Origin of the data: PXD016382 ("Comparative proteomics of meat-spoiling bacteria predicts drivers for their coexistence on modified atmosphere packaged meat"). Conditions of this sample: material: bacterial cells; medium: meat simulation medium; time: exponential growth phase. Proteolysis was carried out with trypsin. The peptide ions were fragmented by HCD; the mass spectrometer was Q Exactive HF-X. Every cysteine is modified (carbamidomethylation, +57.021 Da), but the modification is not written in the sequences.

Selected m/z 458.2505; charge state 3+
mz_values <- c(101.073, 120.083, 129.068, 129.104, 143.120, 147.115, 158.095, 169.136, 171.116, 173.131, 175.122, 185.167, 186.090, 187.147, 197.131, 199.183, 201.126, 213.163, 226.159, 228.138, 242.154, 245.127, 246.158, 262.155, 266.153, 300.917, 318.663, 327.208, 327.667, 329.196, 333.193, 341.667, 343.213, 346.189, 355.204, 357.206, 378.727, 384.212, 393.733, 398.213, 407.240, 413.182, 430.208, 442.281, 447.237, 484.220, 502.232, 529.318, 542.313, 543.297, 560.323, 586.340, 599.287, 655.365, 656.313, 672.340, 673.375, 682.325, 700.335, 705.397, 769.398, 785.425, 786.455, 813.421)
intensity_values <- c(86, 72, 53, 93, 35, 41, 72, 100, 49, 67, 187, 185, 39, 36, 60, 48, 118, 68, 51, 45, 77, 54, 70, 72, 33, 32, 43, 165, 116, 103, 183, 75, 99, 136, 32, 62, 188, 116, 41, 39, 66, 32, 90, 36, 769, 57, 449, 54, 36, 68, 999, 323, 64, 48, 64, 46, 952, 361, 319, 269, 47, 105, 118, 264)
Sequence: ERTDPTLLNASR
Posterior probability: 99%
Formula: C56H97N19O21 | Mass error: +13.8 ppm | Intensity explained: 52% | Bond coverage: 8 of 11 | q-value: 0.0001 | Source protein: Signal recognition particle protein (ffh, A0A1D2K7G6) | Residues: 387-398 | Precursor neutral mass: 1371.730 Da
Marked peaks: 560.323: y5, 447.237: y4, 502.232: b4, 682.325: b6-18, 700.335: b6, 813.421: b7, 378.727: y7-18^2, 175.122: y1, 333.193: y3, 785.425: a7, 430.208: y4-17, 341.667: b6-18^2, 158.095: y1-17, 262.155: y2, 543.297: y5-17, 599.287: b5, 484.220: b4-18, 245.127: y2-17, 672.340: a6, 228.138: int LN, 398.213: b7-18^2, 186.090: int NA, 542.313: y5-18
Probable co-eluting peptide: GAISGSLGPR, 2+, precursor 457.76. Ions: 129.068: b2, 242.154: b3, 329.196: y3, 442.281: y4, 529.318: y5, 586.340: y6, 673.375: y7, 786.455: y8